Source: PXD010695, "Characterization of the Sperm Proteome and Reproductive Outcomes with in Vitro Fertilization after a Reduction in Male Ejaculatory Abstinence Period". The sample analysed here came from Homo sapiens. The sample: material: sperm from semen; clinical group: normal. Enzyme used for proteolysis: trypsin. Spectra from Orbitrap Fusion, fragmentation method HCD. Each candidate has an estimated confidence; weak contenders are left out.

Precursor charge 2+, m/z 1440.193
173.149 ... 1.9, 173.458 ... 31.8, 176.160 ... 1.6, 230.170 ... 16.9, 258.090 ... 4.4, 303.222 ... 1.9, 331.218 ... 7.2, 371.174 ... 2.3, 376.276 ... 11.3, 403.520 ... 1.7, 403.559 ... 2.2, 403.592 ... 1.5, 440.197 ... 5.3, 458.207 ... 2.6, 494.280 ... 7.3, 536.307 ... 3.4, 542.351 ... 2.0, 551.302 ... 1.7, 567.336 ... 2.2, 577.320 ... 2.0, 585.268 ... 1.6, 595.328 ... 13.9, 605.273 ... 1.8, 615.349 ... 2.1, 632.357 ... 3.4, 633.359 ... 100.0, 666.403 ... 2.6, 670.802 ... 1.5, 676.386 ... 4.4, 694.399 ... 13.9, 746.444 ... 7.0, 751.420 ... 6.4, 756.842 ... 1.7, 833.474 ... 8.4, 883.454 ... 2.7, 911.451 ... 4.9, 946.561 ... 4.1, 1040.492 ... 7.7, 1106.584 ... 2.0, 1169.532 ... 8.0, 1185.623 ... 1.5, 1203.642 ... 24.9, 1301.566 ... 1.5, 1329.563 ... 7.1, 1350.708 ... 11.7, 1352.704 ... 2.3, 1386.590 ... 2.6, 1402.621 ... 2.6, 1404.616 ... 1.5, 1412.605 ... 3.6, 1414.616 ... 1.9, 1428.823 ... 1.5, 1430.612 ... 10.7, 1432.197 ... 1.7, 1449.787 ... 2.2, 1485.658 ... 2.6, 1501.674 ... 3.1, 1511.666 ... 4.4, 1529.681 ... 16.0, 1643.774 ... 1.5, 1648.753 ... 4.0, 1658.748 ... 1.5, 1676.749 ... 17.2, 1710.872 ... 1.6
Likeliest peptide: (tmt)-TYTVGC(cam)EEC(cam)TVFPC(cam)LSIPC(cam)K(tmt) [0.99]
PTMs: a TMT 6/10/11-plex tag on the N-terminus, carbamidomethylation on C6, carbamidomethylation on C9, carbamidomethylation on C14, carbamidomethylation on C19 and a TMT 6/10/11-plex tag on K20
Theoretical neutral mass: 2878.3779 Da
Intensity explained: 82%
Cleavages seen: 19 of 19
Organism: Homo sapiens
Residues the ladder does not order: none
Ion assignments: 230.170 [whole tag] | 258.090 [int PC(cam)] | 303.222 [a1] | 331.218 [b1] | 371.174 [int PC(cam)L] | 376.276 [y1] | 458.207 [int PC(cam)LS] | 494.280 [b2] | 536.307 [y2] | 567.336 [a3] | 577.320 [b3-H2O] | 595.328 [b3] | 615.349 [y3-H2O] | 633.359 [y3] | 666.403 [a4] | 676.386 [b4-H2O] | 694.399 [b4] | 746.444 [y4] | 751.420 [b5] | 833.474 [y5] | 883.454 [a6] | 911.451 [b6] | 946.561 [y6] | 1040.492 [b7] | 1106.584 [y7] | 1169.532 [b8] | 1185.623 [y8-H2O] | 1203.642 [y8] | 1301.566 [a9] | 1329.563 [b9] | 1350.708 [y9] | 1402.621 [a10] | 1412.605 [b10-H2O] | 1430.612 [b10] | 1449.787 [y10] | 1511.666 [b11-H2O] | 1529.681 [b11] | 1648.753 [a12] | 1658.748 [b12-H2O] | 1676.749 [b12] | 1710.872 [y12]